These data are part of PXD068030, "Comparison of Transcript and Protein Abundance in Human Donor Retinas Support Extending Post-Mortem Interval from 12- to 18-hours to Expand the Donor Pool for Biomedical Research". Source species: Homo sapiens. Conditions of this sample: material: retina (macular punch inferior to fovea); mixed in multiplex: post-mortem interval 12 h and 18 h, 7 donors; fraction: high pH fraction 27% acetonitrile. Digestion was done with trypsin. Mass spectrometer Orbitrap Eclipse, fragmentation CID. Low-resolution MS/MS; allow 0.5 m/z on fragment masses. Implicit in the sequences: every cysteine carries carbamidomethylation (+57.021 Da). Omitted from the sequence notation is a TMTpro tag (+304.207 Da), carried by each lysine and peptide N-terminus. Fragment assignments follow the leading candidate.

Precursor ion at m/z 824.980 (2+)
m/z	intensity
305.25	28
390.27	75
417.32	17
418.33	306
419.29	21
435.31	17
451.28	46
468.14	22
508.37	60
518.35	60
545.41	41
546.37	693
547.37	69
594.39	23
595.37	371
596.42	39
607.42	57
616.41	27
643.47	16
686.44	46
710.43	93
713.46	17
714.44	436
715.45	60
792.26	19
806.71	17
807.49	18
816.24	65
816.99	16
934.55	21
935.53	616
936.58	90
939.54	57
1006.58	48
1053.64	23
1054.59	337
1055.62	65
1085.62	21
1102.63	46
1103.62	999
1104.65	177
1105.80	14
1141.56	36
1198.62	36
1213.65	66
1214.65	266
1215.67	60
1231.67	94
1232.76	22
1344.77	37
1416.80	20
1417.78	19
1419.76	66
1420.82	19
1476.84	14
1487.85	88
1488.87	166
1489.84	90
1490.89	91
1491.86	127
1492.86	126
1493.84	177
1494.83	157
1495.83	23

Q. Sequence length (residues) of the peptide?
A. Peptide length = 10 residues.

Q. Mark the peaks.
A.
390.27 → a1
418.33 → b1
419.29 → b1 13C
451.28 → y1
508.37 → y2
518.35 → a2
546.37 → b2
547.37 → b2 13C
595.37 → y3
596.42 → y3 13C
607.42 → y9-H2O++
616.41 → y9++
643.47 → b3
686.44 → a4
710.43 → y4
714.44 → b4
715.45 → b4 13C
935.53 → y6
936.58 → y6 13C
939.54 → b6
1006.58 → y7
1054.59 → b7
1055.62 → b7 13C
1085.62 → y8-H2O
1103.62 → y8
1104.65 → y8 13C
1141.56 → b8
1198.62 → b9
1213.65 → y9-H2O
1214.65 → y9-NH3
1215.67 → y9-NH3 13C
1231.67 → y9
1232.76 → y9 13C

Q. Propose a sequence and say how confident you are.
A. LQPAPQDSGK (confidence 99%)